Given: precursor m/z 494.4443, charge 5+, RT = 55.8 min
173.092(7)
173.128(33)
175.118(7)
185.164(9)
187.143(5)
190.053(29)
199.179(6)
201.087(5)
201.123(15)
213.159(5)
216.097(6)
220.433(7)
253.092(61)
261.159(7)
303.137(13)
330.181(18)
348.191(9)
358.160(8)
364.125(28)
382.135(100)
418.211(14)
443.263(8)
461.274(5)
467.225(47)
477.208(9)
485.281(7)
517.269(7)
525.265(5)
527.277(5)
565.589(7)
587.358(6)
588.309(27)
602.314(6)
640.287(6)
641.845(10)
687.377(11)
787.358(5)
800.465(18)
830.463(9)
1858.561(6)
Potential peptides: {"IFSIIAEGEMHEAIKHEDPCAK": "low"}
Observed mass: 2467.185 Da
Identified fragments:
mz,ion
201.123,y2-NH3
261.159,b2
330.181,b3-H2O
348.191,b3
418.211,y4
443.263,b4-H2O
461.274,b4
565.589,y15 3+

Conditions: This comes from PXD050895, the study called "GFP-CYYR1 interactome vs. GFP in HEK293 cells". The sample originates from Homo sapiens. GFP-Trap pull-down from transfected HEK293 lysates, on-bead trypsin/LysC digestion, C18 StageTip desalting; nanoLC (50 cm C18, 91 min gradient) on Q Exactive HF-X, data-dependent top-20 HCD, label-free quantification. Experimental condition: strain: HEK293; material: cell lysate; extract: GFP-Trap affinity pull-down. Proteins were proteolysed with trypsin. Which instrument and fragmentation? Q Exactive HF-X and HCD.